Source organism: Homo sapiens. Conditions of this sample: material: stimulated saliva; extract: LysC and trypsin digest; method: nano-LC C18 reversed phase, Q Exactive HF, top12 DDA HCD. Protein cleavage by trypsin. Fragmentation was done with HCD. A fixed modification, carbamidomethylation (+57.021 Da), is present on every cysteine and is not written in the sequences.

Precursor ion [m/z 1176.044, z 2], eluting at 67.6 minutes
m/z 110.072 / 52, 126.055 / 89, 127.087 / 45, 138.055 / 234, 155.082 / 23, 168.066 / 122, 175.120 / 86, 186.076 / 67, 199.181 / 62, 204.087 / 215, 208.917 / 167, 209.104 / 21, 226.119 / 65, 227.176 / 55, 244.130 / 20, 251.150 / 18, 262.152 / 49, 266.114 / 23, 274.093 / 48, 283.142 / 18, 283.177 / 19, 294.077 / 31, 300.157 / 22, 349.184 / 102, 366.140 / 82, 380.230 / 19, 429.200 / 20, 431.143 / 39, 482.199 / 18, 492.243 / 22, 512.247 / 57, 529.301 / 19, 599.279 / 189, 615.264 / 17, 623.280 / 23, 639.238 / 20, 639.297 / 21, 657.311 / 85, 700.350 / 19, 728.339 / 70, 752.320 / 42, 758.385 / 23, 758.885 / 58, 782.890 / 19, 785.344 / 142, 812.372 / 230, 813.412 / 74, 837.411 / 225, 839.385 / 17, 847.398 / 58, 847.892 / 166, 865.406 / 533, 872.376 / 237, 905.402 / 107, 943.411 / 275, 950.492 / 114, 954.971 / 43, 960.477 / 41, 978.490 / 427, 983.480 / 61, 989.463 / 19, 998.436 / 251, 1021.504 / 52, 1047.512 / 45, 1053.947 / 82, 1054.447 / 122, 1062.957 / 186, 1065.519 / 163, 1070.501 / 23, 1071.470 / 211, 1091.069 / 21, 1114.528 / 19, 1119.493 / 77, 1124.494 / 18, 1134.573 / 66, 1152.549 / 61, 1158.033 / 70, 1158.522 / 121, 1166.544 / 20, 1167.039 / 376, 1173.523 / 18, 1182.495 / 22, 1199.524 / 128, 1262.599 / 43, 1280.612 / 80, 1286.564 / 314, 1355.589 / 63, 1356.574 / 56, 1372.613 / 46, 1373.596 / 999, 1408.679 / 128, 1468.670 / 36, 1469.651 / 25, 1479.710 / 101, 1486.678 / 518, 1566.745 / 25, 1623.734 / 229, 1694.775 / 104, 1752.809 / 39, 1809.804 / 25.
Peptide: LLEGEDAHLSSQQASGQ(deam)SYSSR (prob. 99%)
Modifications: deamidation on Q17
Theoretical neutral mass: 2350.0673 Da
Explained intensity: 73%
Taxon: Homo sapiens
Labelled peaks: 175.120: y1; 262.152: y2; 349.184: y3; 512.247: y4; 599.279: y5; 785.344: y7; 872.376: y8; 943.411: y9; 1071.470: y10; 1199.524: y11; 1286.564: y12; 1373.596: y13; 1486.678: y14; 1694.775: y16; 847.892: y16++; 1809.804: y17; 905.402: y17++; 998.436: y19++; 1062.957: y20++; 1119.493: y21++; 227.176: b2; 657.311: b6; 865.406: b8; 978.490: b9; 1065.519: b10; 1152.549: b11; 1280.612: b12; 1408.679: b13; 1479.710: b14; 1566.745: b15; 1752.809: b17; 1054.447: y10-NH3; 1182.495: y11-NH3; 1355.589: y13-H2O; 1356.574: y13-NH3; 1468.670: y14-H2O; 1469.651: y14-NH3; 839.385: y16-NH3++; 1053.947: y20-H2O++; 639.297: b6-H2O; 847.398: b8-H2O; 960.477: b9-H2O; 1047.512: b10-H2O; 1262.599: b12-H2O; 199.181: a2; 837.411: a8; 950.492: a9; 1167.039: parent-H2O++; 209.104: int AH; 251.150: int HL; 300.157: int LEG; 429.200: int LEGE; 431.143: int EGED; 110.072: Imm-H